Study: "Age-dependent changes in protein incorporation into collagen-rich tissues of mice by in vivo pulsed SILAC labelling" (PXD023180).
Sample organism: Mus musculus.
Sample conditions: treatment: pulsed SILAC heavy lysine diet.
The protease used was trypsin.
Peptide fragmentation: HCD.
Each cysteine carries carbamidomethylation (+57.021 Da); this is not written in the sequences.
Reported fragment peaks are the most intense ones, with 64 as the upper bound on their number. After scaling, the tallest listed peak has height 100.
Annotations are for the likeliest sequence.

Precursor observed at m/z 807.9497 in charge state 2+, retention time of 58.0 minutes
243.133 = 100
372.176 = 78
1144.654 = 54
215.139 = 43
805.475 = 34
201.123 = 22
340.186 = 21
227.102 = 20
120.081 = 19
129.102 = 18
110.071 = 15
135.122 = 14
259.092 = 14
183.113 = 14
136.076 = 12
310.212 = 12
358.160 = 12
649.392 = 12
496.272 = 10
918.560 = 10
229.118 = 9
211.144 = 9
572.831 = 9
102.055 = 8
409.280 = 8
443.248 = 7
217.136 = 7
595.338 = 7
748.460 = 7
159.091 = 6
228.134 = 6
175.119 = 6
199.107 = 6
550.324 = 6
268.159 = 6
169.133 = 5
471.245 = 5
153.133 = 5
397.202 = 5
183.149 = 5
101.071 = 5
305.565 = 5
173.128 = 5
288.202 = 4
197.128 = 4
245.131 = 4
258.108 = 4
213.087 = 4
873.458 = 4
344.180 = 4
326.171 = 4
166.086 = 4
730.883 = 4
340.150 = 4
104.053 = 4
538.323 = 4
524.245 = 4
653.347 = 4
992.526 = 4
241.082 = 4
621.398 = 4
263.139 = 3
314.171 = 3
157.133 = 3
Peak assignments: {"153.133": "y1", "268.159": "y2", "397.202": "y3", "496.272": "y4", "595.338": "y5", "805.475": "y7", "918.560": "y8", "1144.654": "y10", "572.831": "y10 2+", "243.133": "b2", "372.176": "b3", "471.245": "b4", "135.122": "y1-H2O", "215.139": "a2", "344.180": "a3", "443.248": "a4", "169.133": "int VP-CO", "183.149": "int LP-CO", "197.128": "int VP", "199.107": "int PE-CO", "201.123": "int EV-CO", "211.144": "int LP", "227.102": "int PE", "229.118": "int EV", "241.082": "int EE-H2O", "259.092": "int EE", "310.212": "int PLV", "326.171": "int EVP", "340.150": "int EEV-H2O", "340.186": "int PEL", "358.160": "int EEV", "409.280": "int PLVV", "538.323": "int PLVVE", "550.324": "int PELPL", "649.392": "int PELPLV", "653.347": "int PLVVED", "102.055": "immonium E"}
Rank 1: IEEVPELPLVVEDK[+6.0201]
Match probability: 0.99
Monoisotopic mass: 1613.8859 Da
Explained intensity: 76%
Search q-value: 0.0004
From protein: Large ribosomal subunit protein uL4 (Rpl4, Q9D8E6)
Location: 144-157
Organism: Mus musculus
Order not shown by the fragments: I1-E2, P5-E6, P8-L9